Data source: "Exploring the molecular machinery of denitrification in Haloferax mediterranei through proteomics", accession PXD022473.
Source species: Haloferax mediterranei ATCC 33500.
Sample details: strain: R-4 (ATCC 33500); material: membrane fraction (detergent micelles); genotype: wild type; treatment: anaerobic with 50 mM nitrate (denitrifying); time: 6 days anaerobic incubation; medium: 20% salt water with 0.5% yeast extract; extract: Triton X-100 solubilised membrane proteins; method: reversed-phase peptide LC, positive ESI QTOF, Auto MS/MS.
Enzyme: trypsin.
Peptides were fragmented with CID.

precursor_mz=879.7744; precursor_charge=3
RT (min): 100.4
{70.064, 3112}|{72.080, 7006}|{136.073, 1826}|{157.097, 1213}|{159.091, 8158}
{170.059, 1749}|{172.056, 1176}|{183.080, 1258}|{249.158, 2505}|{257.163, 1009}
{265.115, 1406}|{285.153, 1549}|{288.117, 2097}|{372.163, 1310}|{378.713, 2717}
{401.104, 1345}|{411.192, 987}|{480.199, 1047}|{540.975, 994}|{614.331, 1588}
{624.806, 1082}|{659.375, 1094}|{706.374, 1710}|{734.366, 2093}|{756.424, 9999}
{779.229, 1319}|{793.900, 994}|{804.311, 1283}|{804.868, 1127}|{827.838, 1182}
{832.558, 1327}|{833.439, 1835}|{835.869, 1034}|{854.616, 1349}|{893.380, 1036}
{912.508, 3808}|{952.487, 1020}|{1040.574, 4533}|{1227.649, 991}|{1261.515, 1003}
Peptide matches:
1. IYTDAGIVGTGEAYWGAGVPELIER, 90%
Mods: none; Chemical formula: C120H181N29O38; Calculated monoisotopic mass: 2636.3122 Da; Intensity explained: 69%; Bonds covered: 6 of 24; Neutral mass: 2636.301 Da; Order taken from the database: I1-I7, G9-W15, G16-A17, G18-V19, E21-R25
Fragment matches:
immonium P 70.064
immonium V 72.080
immonium Y 136.073
int(VG) 157.097
immonium W 159.091
a2 249.158
int(GAGV) 285.153
int(TDA) 288.117
int(WGAG) 372.163
y6++ 378.713
y5 659.375
a7 706.374
b7 734.366
y6 756.424
b8 833.439
y8 912.508
y18++ 952.487
y10 1040.574